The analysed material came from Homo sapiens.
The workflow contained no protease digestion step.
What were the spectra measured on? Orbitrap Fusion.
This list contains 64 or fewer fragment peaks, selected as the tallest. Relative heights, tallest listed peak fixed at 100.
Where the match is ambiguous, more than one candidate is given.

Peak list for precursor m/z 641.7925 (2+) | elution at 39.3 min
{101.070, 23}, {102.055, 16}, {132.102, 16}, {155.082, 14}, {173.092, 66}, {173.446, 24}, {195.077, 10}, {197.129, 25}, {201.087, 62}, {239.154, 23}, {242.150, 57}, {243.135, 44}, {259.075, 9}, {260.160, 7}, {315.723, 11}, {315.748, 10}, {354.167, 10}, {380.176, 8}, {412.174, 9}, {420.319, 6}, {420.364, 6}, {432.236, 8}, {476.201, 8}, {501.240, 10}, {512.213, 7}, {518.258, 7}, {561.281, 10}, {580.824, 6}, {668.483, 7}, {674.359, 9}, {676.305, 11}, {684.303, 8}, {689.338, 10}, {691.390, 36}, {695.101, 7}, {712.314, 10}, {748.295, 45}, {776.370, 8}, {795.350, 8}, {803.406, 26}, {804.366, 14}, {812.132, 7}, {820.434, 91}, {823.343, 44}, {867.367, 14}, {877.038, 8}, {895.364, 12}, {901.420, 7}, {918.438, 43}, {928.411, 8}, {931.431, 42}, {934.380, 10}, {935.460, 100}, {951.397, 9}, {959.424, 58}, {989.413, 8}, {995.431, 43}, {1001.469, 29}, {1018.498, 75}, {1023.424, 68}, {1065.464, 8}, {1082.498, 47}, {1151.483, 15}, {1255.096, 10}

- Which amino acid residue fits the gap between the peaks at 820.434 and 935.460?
  The peaks are 115.026 apart, matching aspartate (D) with residue mass 115.027.

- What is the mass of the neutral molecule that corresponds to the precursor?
  1281.570 Da, the result of (m/z minus 1.00728) times 2.

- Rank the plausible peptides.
  AEM(+15.99)DERFQQI - very high

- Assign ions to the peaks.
  935.460,y(7)
820.434,y(6)
1018.498,y(8)-CH4SO
1023.424,b(8)
173.092,a(2)
201.087,b(2)
959.424,b(8)-CH4SO
242.150,y(2)-H2O
1082.498,y(8)
748.295,b(6)
243.135,y(2)-NH3
995.431,a(8)
918.438,y(7)-NH3
691.390,y(5)
803.406,y(6)-NH3
101.070,immonium Q
102.055,immonium E
132.102,y(1)
1151.483,b(9)
867.367,a(7)
895.364,b(7)
561.281,int ERFQ
674.359,y(5)-NH3
1065.464,y(8)-NH3
432.236,int RFQ
260.160,y(2)
518.258,y(4)-NH3
512.213,b(8)^2

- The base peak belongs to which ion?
  m/z 935.460 is assigned as y(7), that is, the last 7 residues (DERFQQI), charge 1+.

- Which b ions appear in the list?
  b2, b6, b7, b8 and b9.

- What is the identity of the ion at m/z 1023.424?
  For m/z 1023.424, the assignment is b(8): the first 8 residues (AEMDERFQ), charge 1+.

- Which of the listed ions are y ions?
  y1, y2, y5, y6, y7 and y8.